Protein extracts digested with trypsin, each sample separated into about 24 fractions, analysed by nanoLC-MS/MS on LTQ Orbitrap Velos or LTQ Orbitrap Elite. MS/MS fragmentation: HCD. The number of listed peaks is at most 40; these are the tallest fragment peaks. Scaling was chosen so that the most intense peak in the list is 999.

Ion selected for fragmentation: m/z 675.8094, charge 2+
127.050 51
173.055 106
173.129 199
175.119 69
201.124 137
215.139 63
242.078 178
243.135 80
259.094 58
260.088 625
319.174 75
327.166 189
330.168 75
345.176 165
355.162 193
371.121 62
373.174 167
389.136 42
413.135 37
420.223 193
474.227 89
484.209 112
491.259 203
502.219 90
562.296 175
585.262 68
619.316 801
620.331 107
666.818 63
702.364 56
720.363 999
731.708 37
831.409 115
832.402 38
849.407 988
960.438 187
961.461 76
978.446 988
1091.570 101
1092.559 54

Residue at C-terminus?
Arginine [R].

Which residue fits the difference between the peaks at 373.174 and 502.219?
The gap equals 129.045 and corresponds to glutamate (E), which has a residue mass of 129.043.

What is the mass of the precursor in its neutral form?
1349.604 Da, where the mass equals 2 times (m/z − 1.00728).

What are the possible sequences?
GDSLEETGAATGSR, probability 0.99

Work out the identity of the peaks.
y1: 175.12
y3: 319.17
y4: 420.22
y5: 491.26
y6: 562.30
y7: 619.32
y8: 720.36
y9: 849.41
y10: 978.45
b2: 173.06
b3: 260.09
b4: 373.17
b5: 502.22
y5-NH3: 474.23
y8-H2O: 702.36
y9-H2O: 831.41
y10-H2O: 960.44
b3-H2O: 242.08
b4-H2O: 355.16
b5-H2O: 484.21
a4: 345.18
parent-H2O(2+): 666.82
internal-SL-CO: 173.13
internal-SL: 201.12
internal-LE-CO: 215.14
internal-LE: 243.14
internal-EE: 259.09
internal-SLE: 330.17

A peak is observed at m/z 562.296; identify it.
The annotation at m/z 562.296 is y6, which stands for the last 6 residues (AATGSR), charge 1+.

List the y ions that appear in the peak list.
y1, y3, y4, y5, y6, y7, y8, y9 and y10.

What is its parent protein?
Protein AHNAK2 (AHNAK2, Q8IVF2), residues 363 to 376.